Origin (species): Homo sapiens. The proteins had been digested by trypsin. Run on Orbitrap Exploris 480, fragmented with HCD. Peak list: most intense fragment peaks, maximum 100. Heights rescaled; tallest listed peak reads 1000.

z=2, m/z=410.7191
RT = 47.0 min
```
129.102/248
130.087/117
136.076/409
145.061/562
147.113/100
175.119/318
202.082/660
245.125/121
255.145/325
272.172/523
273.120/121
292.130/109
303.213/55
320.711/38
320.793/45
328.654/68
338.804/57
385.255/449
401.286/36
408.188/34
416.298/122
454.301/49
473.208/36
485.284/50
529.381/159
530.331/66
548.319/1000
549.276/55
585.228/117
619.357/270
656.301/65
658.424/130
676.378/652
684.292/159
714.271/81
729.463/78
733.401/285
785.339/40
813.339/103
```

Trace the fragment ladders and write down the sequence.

For the precursor at m/z 410.7191 in charge state 2+, the neutral mass is 819.424 Da.

y series, reading in from the C-terminus, initial value water plus a proton (19.018):
y1 175.119: +156.101 = R
y2 272.172: +97.053 = P
y3 385.255: +113.083 = L/I
y4 548.319: +163.064 = Y
y5 619.357: +71.038 = A
y6 676.378: +57.021 = G
y7 733.401: +57.023 = G
Mass difference, last y ion to MH+: 87.03 = S

b series from the N-terminal end, starting value H+ (1.007):
b2 145.061: +144.054 = a gap that fits G + S (order open)
b3 202.082: +57.021 = G
b4 273.120: +71.038 = A

The matching peptide is SGGAYLPR; 819.424 Da is its calculated mass. Caveat: nothing in these steps tells L from I.

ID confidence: secure
Matched peaks:
- 136.076: imm Y
- 145.061: b2
- 175.119: y1
- 202.082: b3
- 245.125: a4
- 255.145: y2-NH3
- 272.172: y2
- 273.120: b4
- 292.130: int. GAY
- 385.255: y3
- 548.319: y4
- 619.357: y5
- 676.378: y6
- 733.401: y7